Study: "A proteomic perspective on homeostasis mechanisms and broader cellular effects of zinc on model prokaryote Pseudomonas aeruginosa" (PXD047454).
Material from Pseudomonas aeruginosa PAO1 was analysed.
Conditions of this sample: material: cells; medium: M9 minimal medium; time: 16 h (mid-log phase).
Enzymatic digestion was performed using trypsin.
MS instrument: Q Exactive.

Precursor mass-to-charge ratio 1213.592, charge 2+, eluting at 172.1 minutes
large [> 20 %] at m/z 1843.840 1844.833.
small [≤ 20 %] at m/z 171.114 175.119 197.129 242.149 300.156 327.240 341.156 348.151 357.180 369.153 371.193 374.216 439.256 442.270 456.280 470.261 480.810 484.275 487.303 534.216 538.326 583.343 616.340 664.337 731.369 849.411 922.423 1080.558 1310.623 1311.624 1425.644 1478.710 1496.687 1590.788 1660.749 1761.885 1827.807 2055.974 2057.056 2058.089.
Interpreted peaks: y16+ iso1 = 1844.833 | y16+ = 1843.840 | b3+ = 242.149 | y11+ iso1 = 1311.624 | y11+ = 1310.623 | y5+ = 616.340 | y13+ = 1496.687 | int(ELQ) = 371.193 | int(GLE) = 300.156 | b5+ = 484.275 | y12+ = 1425.644 | a5+ = 456.280 | y16++ = 922.423 | int(LEVP) = 439.256 | int(PSYAD) = 534.216 | y4+ = 487.303 | b6+ = 583.343 | y6+ = 731.369 | y3+ = 374.216 | y1+ = 175.119
Shortlist:
* LAGLEVPSYADTETTFDELQAR [strong, 95%]
Mods: none; Intensity explained: 70%; Cleavages seen: 11 of 21; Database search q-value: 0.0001; From protein: DUF1993 domain-containing protein (PA0055, Q9I777); Location: 71-92; Species: Pseudomonas aeruginosa; Precursor neutral mass: 2425.169 Da